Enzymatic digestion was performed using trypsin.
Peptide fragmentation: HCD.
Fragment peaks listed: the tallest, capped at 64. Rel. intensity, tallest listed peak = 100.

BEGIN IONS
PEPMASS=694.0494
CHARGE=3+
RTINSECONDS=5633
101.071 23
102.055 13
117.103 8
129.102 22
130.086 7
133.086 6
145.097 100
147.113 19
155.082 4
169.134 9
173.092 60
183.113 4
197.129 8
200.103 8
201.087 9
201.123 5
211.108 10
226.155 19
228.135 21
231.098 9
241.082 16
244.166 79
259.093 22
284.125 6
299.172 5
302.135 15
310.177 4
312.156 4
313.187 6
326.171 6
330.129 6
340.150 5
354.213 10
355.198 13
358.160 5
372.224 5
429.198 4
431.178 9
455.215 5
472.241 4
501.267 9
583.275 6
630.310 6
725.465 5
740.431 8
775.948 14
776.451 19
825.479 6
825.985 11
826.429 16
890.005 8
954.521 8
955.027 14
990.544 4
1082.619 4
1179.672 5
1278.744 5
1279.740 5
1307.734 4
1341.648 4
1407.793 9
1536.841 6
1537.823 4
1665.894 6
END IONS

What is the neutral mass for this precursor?
Using (m/z − 1.00728) × 3, the mass is 2079.126 Da.

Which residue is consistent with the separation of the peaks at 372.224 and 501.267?
The gap is 129.043, which matches glutamate (E), residue mass 129.043.

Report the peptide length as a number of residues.
Residue count: 19.

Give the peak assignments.
145.097 (a(2)) | 244.166 (y(2)) | 173.092 (b(2)) | 101.071 (immonium Q) | 259.093 (internal-EE) | 129.102 (y(1)-18) | 226.155 (y(2)-18) | 776.451 (y(14)^2 M+1) | 147.113 (y(1)) | 826.429 (y(7)) | 241.082 (internal-EE-18) | 302.135 (b(3)) | 955.027 (y(17)^2 M+1) | 775.948 (y(14)^2) | 102.055 (immonium E) | 355.198 (y(3)-17) | 825.985 (y(15)^2 M+1) | 354.213 (y(3)-18) | 201.087 (internal-AE) | 231.098 (internal-EE-28) | 501.267 (y(4)) | 431.178 (b(4)) | 169.134 (internal-PV-28) | 890.005 (y(16)^2) | 954.521 (y(17)^2) | 197.129 (internal-PV) | 740.431 (y(13)^2) | 130.086 (y(1)-17) | 825.479 (y(15)^2) | 326.171 (internal-PVE) | 583.275 (b(6)-18) | 630.310 (y(5)) | 284.125 (b(3)-18) | 330.129 (internal-AEE) | 340.150 (internal-EEV-18) | 372.224 (y(3)) | 358.160 (internal-EEV) | 455.215 (internal-PVEE) | 201.123 (internal-SL) | 155.082 (b(2)-18) | 183.113 (internal-SL-18) | 429.198 (internal-AEEV)

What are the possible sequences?
TAEEVAALIRSLPVEEQPK
Est. probability: 99%

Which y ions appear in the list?
y1, y2, y3, y4, y5, y7, y13, y14, y15, y16 and y17.

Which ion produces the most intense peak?
You are looking at a(2) at m/z 145.097, which corresponds to the first 2 residues (TA), charge 1+, minus CO.